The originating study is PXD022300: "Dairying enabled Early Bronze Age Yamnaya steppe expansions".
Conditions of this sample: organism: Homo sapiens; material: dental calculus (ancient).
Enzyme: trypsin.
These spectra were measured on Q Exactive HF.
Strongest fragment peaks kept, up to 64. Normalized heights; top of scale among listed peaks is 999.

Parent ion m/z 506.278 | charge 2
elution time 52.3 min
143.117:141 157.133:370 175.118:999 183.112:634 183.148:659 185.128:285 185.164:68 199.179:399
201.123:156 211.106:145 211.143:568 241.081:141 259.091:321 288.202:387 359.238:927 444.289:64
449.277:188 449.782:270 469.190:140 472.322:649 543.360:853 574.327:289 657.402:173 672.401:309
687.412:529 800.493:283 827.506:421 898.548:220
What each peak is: 175.118 is y1; 288.202 is y2; 359.238 is y3; 472.322 is y4; 543.360 is y5; 672.401 is y6; 211.106 is b2; 469.190 is b4; 183.112 is a2; 157.133 is int. AL-28; 185.128 is int. AL; 241.081 is int. EE-18; 259.091 is int. EE
Proposed peptide: [Gln->pyro-Glu]-QVEEALALR
Confidence: 0.99
Modifications: cyclisation to pyroglutamate on the N-terminus
Chemical formula: C44H74N12O15
Monoisotopic mass: 1010.5397 Da
Matched intensity: 58%
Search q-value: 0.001